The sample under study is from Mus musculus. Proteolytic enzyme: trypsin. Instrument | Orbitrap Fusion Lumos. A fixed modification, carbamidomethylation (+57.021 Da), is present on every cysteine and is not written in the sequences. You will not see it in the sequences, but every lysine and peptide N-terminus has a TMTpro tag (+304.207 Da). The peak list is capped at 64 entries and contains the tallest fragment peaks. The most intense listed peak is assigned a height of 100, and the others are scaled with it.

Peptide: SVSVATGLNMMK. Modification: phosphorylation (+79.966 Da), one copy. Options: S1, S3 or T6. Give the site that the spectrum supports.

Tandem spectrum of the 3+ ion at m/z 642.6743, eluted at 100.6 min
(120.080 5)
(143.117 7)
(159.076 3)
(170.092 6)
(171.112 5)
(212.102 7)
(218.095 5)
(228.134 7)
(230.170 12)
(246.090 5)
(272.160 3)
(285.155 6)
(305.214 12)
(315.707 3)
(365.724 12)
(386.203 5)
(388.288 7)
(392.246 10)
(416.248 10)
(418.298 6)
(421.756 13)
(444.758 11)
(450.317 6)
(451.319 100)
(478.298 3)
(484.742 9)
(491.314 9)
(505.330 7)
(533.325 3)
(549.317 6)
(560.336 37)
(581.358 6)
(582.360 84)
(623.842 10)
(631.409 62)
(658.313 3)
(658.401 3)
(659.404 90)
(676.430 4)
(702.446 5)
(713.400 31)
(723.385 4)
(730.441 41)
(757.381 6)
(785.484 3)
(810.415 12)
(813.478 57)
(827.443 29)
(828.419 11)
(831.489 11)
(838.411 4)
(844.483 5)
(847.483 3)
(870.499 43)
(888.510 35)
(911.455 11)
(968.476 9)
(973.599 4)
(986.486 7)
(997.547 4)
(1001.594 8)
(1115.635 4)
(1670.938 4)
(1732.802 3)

S3 bears the modification, and the peptide is SVS[+79.9663]VATGLNMMK. S3 accounts for b1 at 392.246 and b2 at 491.314, which S1 cannot do. b3 at 658.313, b4 at 757.381 and b5 at 828.419 can be explained by S3 but not by T6.

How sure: firm
Ion assignments: 451.319 = y1 | 582.360 = y2 | 713.400 = y3 | 827.443 = y4 | 997.547 = y6 | 392.246 = b1 | 491.314 = b2 | 658.313 = b3 | 757.381 = b4 | 828.419 = b5 | 986.486 = b7 | 560.336 = b3-H3PO4 | 659.404 = b4-H3PO4 | 730.441 = b5-H3PO4 | 810.415 = b5-H2O | 831.489 = b6-H3PO4 | 911.455 = b6-H2O | 888.510 = b7-H3PO4 | 968.476 = b7-H2O | 1001.594 = b8-H3PO4 | 1115.635 = b9-H3PO4 | 143.117 = internal VA-CO | 159.076 = internal TG | 171.112 = internal VA | 218.095 = internal NM-CO | 228.134 = internal LN | 246.090 = internal NM | 272.160 = internal VAT | 285.155 = internal GLN | 386.203 = internal TGLN | 305.214 = whole tag